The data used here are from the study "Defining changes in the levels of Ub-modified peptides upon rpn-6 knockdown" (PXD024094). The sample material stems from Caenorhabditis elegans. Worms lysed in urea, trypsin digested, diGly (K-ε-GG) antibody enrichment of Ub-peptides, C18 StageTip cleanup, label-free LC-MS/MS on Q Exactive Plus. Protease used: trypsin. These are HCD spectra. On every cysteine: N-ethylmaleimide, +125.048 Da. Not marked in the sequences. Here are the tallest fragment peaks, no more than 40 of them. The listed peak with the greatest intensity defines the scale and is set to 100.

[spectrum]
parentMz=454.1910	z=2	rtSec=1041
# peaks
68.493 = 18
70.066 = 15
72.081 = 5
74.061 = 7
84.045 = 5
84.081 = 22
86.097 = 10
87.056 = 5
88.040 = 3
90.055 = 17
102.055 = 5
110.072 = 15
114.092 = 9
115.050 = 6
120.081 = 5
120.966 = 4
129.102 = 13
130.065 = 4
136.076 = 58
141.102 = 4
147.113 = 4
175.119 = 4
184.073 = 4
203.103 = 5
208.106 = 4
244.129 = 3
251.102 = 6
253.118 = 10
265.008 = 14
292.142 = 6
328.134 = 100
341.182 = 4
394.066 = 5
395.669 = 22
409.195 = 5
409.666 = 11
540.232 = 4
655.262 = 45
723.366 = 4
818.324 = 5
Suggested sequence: HRDMDYA (confidence 85%)
Mods: none
Elemental formula: C37H54N12O13S
Mass error: +2.3 ppm
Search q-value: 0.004
Protein's organism: Caenorhabditis elegans
Residues whose order the peaks leave open: H1-D3
Peak labels: 90.055 (y1 +A); 253.118 (y2 +Y); 409.195 (b3 +HRD); 540.232 (b4 +M); 655.262 (b5 +D); 328.134 (b5^2); 818.324 (b6 +Y); 409.666 (b6^2); 88.040 (immonium D); 110.072 (immonium H); 136.076 (immonium Y)